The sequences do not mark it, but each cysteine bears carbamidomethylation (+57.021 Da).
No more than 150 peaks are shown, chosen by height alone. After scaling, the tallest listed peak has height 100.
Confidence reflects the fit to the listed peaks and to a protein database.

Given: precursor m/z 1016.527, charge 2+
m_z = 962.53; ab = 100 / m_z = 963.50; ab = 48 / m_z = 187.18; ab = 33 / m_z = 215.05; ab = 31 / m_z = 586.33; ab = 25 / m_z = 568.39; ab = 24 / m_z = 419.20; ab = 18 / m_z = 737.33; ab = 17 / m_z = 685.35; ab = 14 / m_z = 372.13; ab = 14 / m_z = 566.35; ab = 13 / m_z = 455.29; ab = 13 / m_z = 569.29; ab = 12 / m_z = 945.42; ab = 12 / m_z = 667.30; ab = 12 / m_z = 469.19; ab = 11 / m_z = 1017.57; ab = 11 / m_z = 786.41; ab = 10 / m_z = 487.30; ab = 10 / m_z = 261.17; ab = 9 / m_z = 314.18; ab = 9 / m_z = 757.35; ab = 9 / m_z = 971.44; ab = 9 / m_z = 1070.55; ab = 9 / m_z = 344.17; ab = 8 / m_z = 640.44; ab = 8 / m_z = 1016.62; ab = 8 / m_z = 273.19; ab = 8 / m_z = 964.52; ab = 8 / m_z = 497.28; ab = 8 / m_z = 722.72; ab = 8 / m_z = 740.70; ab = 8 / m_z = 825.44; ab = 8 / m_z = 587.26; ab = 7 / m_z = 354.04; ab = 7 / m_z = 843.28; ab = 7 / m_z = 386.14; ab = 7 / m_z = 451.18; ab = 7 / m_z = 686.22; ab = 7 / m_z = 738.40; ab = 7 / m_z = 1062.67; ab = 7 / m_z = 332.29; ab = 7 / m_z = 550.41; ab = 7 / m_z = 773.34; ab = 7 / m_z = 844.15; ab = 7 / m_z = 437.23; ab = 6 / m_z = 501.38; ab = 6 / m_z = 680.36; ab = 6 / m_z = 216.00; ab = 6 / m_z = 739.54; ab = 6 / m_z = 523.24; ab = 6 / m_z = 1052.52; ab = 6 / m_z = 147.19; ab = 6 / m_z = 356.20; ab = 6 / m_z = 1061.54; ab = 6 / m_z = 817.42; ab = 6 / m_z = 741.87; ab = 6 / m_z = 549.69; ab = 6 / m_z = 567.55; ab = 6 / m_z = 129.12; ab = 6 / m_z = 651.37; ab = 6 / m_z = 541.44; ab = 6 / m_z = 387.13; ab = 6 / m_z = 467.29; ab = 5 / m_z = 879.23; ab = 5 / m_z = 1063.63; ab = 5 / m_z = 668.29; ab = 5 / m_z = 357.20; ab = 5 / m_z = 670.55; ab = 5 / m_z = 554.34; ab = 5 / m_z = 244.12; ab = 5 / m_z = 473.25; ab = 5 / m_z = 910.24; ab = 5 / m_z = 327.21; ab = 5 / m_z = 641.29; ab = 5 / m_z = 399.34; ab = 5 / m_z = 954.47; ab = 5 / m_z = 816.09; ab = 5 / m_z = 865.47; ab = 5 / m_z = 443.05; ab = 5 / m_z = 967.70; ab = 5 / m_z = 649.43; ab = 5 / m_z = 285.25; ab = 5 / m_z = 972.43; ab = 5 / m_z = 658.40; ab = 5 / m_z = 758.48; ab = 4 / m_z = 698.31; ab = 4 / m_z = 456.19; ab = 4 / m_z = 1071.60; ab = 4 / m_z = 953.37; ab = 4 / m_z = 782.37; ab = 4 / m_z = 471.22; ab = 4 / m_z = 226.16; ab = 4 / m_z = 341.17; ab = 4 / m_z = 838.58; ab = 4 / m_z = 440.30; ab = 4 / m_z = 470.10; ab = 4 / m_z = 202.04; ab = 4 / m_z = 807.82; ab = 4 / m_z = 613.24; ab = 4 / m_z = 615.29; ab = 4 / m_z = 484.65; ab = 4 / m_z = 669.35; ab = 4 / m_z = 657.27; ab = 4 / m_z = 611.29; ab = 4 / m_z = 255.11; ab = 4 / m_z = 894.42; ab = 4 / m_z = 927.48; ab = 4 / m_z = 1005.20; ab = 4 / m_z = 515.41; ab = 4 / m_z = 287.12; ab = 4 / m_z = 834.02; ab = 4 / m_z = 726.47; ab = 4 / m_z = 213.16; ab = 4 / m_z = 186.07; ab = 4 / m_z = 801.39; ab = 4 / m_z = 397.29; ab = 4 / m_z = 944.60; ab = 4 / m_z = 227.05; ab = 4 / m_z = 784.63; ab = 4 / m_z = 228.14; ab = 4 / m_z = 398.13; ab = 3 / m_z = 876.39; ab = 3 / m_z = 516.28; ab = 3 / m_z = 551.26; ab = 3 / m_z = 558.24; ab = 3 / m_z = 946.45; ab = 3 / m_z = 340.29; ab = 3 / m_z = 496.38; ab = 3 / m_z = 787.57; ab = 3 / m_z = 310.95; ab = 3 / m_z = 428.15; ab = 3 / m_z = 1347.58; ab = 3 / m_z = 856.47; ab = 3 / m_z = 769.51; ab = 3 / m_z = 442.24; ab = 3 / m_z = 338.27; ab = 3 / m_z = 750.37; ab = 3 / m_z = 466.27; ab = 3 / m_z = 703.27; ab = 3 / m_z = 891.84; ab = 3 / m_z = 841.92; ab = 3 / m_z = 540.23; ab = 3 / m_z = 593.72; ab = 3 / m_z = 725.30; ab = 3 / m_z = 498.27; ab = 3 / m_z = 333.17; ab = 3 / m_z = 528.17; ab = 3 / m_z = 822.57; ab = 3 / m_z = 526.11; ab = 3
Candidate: TLVSGGAVTGQVPQGNFSANK, probability 99%
Bond coverage: 14 of 20; Order not shown by the fragments: T1-L2, S4-A7, G10-Q11, S18-A19
Peaks accounted for:
- y1, 147.19
- y2, 261.17
- y4, 419.20
- y5, 566.35
- y6, 680.36
- y7, 737.33
- y8, 865.47
- y9, 962.53
- y10, 1061.54
- y13, 1347.58
- b2, 215.05
- b3, 314.18
- b7, 586.33
- b8, 685.35
- b9, 786.41
- b11, 971.44
- b12, 1070.55
- y1-H2O, 129.12
- y2-NH3, 244.12
- y9-NH3, 945.42
- b5-H2O, 440.30
- b6-H2O, 497.28
- b7-H2O, 568.39
- b8-H2O, 667.30
- b10-H2O, 825.44
- b11-NH3, 954.47
- b12-H2O, 1052.52
- a2, 187.18
- a6, 487.30
- b6-H2O isotope, 498.27
- y5 isotope, 567.55
- b7 isotope, 587.26
- b8-H2O isotope, 668.29
- b8 isotope, 686.22
- y7 isotope, 738.40
- b9 isotope, 787.57
- y9-NH3 isotope, 946.45
- y9 isotope, 963.50
- b11 isotope, 972.43
- b12 isotope, 1071.60

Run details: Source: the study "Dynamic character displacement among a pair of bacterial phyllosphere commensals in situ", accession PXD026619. The study's record names Rhizobium sp. Leaf68 and Sphingomonas sp. Leaf257. Enzyme: trypsin. Fragmentation by HCD; spectra measured on Orbitrap Fusion. Fragment m/z values are accurate only to about 0.5.